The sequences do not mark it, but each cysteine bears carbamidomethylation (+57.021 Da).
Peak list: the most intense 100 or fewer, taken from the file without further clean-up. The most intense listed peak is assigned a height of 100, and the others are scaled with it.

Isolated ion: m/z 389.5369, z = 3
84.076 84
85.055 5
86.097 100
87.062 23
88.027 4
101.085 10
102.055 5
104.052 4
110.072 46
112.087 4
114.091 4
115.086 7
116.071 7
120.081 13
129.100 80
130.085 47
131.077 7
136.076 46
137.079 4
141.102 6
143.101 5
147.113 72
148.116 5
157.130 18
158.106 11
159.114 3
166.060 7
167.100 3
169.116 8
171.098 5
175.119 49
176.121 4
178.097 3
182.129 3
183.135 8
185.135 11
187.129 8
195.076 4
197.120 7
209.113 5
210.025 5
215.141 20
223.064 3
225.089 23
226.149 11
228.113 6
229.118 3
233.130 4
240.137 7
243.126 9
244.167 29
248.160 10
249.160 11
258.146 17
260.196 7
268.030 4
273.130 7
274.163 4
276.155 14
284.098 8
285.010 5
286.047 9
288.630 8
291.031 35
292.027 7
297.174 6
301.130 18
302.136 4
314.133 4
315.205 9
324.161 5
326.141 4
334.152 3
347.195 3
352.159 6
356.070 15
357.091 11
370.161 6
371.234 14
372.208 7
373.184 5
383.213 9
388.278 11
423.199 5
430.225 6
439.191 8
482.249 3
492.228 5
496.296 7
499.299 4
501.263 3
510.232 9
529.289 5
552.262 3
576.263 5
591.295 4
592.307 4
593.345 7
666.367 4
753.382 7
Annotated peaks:
147.113  y1 +K
244.167  y2 +P
315.205  y3 +A
158.106  y3 2+
430.225  y4 +D
529.289  y5 +V
666.367  y6 +H
753.382  y7 +S
130.085  y1-NH3
249.160  a2
352.159  internal-HVD
423.199  internal-HVDA
439.191  internal-SHVD
86.097  immonium L/I
110.072  immonium H
136.076  immonium Y
137.079  immonium Y iso1
148.116  y1 iso1
Sequence: IYHSHVDAPK
Match confidence: secure
Chemical formula: C53H79N15O15 | Error: +0.7 ppm | Cleavages seen: 7 of 9 | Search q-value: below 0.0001 | Residues the ladder does not order: I1-H3

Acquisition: Organism: Mus musculus. Sample conditions: strain: C57BL/6J; material: retina; extract: global proteome (no glycan enrichment). Enzymatic digestion was performed using trypsin. Source instrument: LTQ Orbitrap Velos.